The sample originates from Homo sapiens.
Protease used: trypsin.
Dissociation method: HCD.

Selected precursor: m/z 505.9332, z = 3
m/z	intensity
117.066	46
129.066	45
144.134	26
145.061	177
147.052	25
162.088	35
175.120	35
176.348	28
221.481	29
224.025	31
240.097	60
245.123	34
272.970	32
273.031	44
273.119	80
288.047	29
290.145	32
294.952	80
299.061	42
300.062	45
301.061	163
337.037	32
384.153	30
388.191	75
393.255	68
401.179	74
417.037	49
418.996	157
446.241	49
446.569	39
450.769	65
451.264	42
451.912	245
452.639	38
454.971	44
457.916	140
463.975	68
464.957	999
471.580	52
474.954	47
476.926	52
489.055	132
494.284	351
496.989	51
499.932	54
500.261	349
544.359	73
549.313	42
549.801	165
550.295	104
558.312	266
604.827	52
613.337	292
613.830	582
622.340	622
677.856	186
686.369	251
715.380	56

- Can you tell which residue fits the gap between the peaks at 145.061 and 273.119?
  Observed 128.058, residue mass 128.059, matched to glutamine (Q).

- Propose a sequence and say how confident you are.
  SGQQQSDQIQKLR
Confidence in the match: 0.99

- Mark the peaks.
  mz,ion
117.07,a2
145.06,b2
175.12,y1
245.12,a3
273.12,b3
384.15,b4-NH3
393.26,y6²⁺
401.18,b4
450.77,y7²⁺
457.92,y11³⁺
476.93,y12³⁺
494.28,y8²⁺
499.93,p-H2O³⁺
500.26,p-NH3³⁺
544.36,y4
549.31,y9-H2O²⁺
549.80,y9-NH3²⁺
558.31,y9²⁺
613.34,y10-H2O²⁺
613.83,y10-NH3²⁺
622.34,y10²⁺
677.86,y11-NH3²⁺
686.37,y11²⁺